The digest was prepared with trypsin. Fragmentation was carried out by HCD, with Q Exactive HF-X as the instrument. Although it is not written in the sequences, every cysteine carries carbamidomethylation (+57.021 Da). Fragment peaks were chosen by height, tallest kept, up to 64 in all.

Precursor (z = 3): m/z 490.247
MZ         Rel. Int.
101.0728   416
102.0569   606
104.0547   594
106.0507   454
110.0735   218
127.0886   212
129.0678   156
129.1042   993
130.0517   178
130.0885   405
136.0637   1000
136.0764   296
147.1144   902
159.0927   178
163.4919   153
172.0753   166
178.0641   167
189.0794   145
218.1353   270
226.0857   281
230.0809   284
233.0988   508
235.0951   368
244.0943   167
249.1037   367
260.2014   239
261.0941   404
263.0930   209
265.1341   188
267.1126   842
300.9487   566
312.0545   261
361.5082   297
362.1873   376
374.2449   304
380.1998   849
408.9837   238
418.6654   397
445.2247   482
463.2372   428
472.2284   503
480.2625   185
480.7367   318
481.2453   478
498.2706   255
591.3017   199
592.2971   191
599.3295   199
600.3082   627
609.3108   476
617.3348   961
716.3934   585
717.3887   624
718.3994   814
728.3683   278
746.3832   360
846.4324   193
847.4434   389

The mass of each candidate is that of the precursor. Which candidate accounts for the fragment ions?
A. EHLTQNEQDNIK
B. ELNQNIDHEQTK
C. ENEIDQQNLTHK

The answer is A.

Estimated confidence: 0.99
Peak assignments: 101.0728 -> immonium Q, 102.0569 -> a1, 110.0735 -> immonium H, 129.1042 -> y1-18, 130.0885 -> y1-17, 147.1144 -> y1, 249.1037 -> b2-18, 260.2014 -> y2, 267.1126 -> b2, 362.1873 -> b3-18, 374.2449 -> y3, 380.1998 -> b3, 463.2372 -> b4-18, 480.2625 -> internal HLTQ, 481.2453 -> b4, 591.3017 -> b5-18, 599.3295 -> y5-18, 600.3082 -> y5-17, 609.3108 -> b5, 617.3348 -> y5, 728.3683 -> y6-18, 746.3832 -> y6